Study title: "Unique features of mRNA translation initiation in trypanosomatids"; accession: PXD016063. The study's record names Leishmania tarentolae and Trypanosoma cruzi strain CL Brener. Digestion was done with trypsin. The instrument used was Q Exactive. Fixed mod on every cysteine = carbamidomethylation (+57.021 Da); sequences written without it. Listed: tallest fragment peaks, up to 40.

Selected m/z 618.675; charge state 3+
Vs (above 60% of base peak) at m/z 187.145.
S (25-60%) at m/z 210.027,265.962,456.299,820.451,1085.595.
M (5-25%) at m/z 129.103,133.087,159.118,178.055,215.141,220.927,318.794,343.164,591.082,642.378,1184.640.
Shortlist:
- TLGGLDLVDAEKWPIAR	good
Modifications: none; Formula: C84H136N22O25; Calculated mass: 1853.0047 Da; Intensity explained: 59%; Cleavages seen: 5 of 16; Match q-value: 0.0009; Taxon: Trypanosoma cruzi; Observed mass: 1853.003 Da
Assigned peaks: 187.145 = a2 | 215.141 = b2 | 343.164 = GGLD internal | 456.299 = y4 | 642.378 = y5 | 820.451 = y15^2+ | 1085.595 = y9 | 1184.640 = y10